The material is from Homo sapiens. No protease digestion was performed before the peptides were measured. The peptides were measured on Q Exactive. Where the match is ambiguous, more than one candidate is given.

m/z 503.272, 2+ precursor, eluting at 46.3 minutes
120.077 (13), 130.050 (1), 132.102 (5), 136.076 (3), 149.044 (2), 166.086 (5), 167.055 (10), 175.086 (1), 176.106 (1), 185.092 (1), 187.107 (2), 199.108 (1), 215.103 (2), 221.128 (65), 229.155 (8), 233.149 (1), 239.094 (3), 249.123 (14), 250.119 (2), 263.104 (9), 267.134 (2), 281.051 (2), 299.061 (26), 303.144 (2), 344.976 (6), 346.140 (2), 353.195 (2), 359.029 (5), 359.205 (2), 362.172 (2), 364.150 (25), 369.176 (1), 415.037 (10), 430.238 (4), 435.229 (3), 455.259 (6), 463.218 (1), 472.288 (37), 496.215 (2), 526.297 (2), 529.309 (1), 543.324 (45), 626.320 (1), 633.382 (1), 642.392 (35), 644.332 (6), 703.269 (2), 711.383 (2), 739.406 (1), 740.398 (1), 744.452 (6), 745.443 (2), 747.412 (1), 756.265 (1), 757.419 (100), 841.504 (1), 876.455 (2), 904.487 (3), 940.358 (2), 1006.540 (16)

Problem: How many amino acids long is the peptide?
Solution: The peptide has 9 residues.

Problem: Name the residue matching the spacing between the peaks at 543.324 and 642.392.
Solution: Measured gap 99.068 versus residue mass 99.068: a match to valine (V).

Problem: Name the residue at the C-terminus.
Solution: L/I (leucine or isoleucine).

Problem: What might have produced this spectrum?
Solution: TFDVAPSRL
Conf.: 99%

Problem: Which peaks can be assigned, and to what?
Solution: 132.102 [y1] | 472.288 [y4] | 543.324 [y5] | 642.392 [y6] | 757.419 [y7] | 904.487 [y8] | 249.123 [b2] | 364.150 [b3] | 463.218 [b4] | 455.259 [y4-NH3] | 526.297 [y5-NH3] | 739.406 [y7-H2O] | 740.398 [y7-NH3] | 346.140 [b3-H2O] | 221.128 [a2] | 185.092 [internal PS] | 187.107 [internal DV-CO] | 215.103 [internal DV] | 263.104 [internal FD] | 362.172 [internal FDV]

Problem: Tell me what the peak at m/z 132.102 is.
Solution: The peak at m/z 132.102 belongs to y1, i.e. the last residue (L), charge 1+.

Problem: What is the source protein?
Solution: BOS complex subunit NOMO1 (NOMO1, Q15155), residues 301 to 309; number of other genes with the same peptide: 2.